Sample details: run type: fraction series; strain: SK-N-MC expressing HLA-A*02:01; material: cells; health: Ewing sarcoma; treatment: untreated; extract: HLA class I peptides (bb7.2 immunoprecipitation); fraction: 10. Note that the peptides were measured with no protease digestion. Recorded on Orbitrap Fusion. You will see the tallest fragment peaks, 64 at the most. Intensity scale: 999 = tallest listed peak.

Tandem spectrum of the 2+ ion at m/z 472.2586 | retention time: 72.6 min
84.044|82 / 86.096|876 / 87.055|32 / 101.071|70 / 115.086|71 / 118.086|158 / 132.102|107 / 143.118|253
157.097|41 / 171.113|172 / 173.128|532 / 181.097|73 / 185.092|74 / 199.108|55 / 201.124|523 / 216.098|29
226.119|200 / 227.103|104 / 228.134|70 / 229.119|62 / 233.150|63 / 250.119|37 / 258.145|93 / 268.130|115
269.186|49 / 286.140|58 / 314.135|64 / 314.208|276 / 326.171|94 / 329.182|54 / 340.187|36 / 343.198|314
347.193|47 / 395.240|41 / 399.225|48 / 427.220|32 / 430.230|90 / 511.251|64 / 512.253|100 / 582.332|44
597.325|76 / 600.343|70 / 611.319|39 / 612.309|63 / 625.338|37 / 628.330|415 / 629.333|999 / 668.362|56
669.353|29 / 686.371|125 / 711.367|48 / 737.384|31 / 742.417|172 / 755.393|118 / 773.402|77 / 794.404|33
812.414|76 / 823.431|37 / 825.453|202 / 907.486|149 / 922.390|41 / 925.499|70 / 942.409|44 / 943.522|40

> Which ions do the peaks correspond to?
y(1) +L = 132.102 | y(2) +T = 233.150 | y(3) +N = 347.193 | y(6) +PEI = 686.371 | y(7) +S = 773.402 | b(2) +GL = 171.113 | b(3) +S = 258.145 | b(6) +PEI = 597.325 | b(7) +N = 711.367 | b(8) +T = 812.414 | y(3)-18 = 329.182 | y(6)-18 = 668.362 | y(7)-18 = 755.393 | b(8)-18 = 794.404 | a(2) = 143.118 | int SPE = 314.135 | int PEI = 340.187 | int LSPE = 427.220 | immonium E-18 = 84.044 | immonium L/I = 86.096 | immonium N = 87.055

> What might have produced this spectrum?
1. GLSPEINTL (very strong, 98%)
Further peaks fit a co-eluting peptide: SLIPTSPQV (2+), giving y(1) = 118.086 | b(2) = 201.124 | b(3) = 314.208 | y(3) = 343.198 | y(4) = 430.230 | y(6) = 628.330